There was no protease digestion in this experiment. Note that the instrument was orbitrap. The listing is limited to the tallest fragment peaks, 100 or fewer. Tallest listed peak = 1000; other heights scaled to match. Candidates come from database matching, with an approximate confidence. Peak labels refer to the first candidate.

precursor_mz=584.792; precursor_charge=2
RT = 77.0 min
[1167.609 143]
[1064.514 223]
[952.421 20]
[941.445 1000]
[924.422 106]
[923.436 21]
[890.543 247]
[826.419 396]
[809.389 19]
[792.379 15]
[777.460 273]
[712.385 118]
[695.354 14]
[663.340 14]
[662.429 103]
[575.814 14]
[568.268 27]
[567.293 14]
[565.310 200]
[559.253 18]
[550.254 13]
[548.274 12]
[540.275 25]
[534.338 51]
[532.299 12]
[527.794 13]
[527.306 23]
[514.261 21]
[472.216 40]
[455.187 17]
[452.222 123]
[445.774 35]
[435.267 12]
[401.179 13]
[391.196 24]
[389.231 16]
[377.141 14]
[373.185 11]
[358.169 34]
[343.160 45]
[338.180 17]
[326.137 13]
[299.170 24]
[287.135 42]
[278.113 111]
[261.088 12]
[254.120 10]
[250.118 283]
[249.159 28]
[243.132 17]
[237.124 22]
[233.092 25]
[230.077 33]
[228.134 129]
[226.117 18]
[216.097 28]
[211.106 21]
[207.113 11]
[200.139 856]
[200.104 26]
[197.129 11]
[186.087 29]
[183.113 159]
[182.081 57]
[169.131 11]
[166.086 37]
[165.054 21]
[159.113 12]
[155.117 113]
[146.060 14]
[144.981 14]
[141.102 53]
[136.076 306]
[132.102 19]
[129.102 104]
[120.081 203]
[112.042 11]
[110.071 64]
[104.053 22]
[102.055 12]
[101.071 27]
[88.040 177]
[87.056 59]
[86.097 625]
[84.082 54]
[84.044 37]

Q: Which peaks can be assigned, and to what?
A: 182.081 [y1 +Y] | 338.180 [y2 +R] | 452.222 [y3 +N] | 565.310 [y4 +L] | 712.385 [y5 +F] | 826.419 [y6 +N] | 941.445 [y7 +D] | 228.134 [b2 +NI] | 343.160 [b3 +D] | 548.274 [y4-NH3] | 695.354 [y5-NH3] | 809.389 [y6-NH3] | 923.436 [y7-H2O] | 924.422 [y7-NH3] | 211.106 [b2-NH3] | 326.137 [b3-NH3] | 87.056 [a1] | 200.139 [a2] | 230.077 [int. DN] | 86.097 [imm. L/I] | 88.040 [imm. D] | 120.081 [imm. F] | 136.076 [imm. Y]

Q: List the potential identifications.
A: NIDNFLNRY (prob. 0.99)
Further peaks fit a co-eluting peptide: NYIDKVRFL, 2+, precursor 584.33. Ions: 132.102 [y1] | 278.113 [b2] | 391.196 [b3] | 435.267 [y3] | 534.338 [y4] | 662.429 [y5] | 777.460 [y6] | 890.543 [y7]